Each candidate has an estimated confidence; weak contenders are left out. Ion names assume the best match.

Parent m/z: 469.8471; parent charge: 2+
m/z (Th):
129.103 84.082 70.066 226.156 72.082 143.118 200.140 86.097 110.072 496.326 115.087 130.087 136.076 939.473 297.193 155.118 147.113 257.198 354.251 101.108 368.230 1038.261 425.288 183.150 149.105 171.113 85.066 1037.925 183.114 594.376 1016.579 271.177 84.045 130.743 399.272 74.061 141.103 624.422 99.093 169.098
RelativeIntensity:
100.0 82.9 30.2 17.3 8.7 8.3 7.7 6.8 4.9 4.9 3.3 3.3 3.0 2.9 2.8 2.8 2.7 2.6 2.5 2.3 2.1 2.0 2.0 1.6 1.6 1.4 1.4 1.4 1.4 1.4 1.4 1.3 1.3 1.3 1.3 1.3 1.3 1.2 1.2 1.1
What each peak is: 257.198 y4++, 200.140 b2, 183.114 b2-NH3, 101.108 a1, 84.082 immonium K-NH3, 86.097 immonium L/I
Proposed peptide: KAILRILI-(amid) [90%]
Mods: amidation on the C-terminus
Matched intensity: 31%
Species: Homo sapiens

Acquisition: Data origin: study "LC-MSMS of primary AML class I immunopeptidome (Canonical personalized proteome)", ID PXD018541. The sample analysed here came from Homo sapiens. Conditions of this sample: material: leukemic blasts; clinical group: acute myeloid leukemia; extract: MHC class I peptides. No protease was used to prepare these peptides. Instrument | Q Exactive HF.